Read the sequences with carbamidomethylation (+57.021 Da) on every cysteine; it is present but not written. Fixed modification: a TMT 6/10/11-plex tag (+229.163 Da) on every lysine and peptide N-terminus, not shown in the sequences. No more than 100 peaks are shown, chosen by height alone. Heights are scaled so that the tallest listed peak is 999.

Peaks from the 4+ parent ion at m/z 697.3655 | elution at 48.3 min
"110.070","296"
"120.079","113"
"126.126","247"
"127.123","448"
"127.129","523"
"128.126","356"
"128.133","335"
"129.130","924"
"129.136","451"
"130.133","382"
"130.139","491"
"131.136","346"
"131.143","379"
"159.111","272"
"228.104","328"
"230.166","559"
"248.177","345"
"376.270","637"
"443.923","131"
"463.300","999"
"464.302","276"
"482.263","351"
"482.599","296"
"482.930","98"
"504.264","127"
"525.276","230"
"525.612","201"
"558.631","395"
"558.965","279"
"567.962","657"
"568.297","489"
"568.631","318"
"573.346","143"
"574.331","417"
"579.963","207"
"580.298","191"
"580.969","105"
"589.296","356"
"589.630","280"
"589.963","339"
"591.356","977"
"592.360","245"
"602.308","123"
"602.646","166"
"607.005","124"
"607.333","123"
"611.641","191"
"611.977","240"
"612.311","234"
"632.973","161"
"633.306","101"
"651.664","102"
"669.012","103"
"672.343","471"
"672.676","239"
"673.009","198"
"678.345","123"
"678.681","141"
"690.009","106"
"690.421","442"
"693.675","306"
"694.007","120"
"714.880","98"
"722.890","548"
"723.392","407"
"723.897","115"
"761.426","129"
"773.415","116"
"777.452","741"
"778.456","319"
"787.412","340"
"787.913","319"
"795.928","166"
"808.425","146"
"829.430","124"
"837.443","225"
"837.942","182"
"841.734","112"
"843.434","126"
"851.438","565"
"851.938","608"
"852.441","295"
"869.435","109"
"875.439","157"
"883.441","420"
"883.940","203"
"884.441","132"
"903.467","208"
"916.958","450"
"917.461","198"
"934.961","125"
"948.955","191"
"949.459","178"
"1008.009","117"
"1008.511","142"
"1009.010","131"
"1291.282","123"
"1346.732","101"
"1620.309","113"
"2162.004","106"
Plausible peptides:
1. GRM[Oxidation]SMKEVDEQMLSVQSK (0.85)
Mods: oxidation on M3 | Chemical formula: C108[13C]12H207N28[15N]3O37S3 | Calculated mass: 2785.4745 Da | Precursor error: -14.9 ppm | Share of listed intensity explained: 46% | Bond coverage: 7 of 17 | From protein: Tubulin beta-4A chain (Tubb4a, Q9D6F9) | Protein's organism: Mus musculus
Ions assigned: 376.270: y1 | 463.300: y2 | 591.356: y3 | 690.421: y4 | 777.452: y5 | 883.441: b11++ | 589.296: b11+++ | 948.955: b12++ | 632.973: b12+++ | 573.346: y3-H2O | 574.331: y3-NH3 | 230.166: cleaved tag | 126.126: reporter | 127.123: reporter | 127.129: reporter | 128.126: reporter | 128.133: reporter | 129.130: reporter | 129.136: reporter | 130.133: reporter | 130.139: reporter | 131.136: reporter | 131.143: reporter | 464.302: y2 M+1 | 589.630: b11+++ M+1 | 589.963: b11+++ M+2 | 592.360: y3 M+1 | 633.306: b12+++ M+1 | 778.456: y5 M+1 | 883.940: b11++ M+1 | 884.441: b11++ M+2 | 949.459: b12++ M+1

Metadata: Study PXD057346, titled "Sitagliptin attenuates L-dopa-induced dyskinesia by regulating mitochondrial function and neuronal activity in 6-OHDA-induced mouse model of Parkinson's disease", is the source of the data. This one is from Mus musculus. Recorded for this sample: run type: fraction series; material: striatum; mixed conditions: vehicle + L-dopa and sitagliptin + L-dopa; fraction: fraction 07. Enzyme used for proteolysis: trypsin. Measured on Orbitrap Exploris 240 (HCD).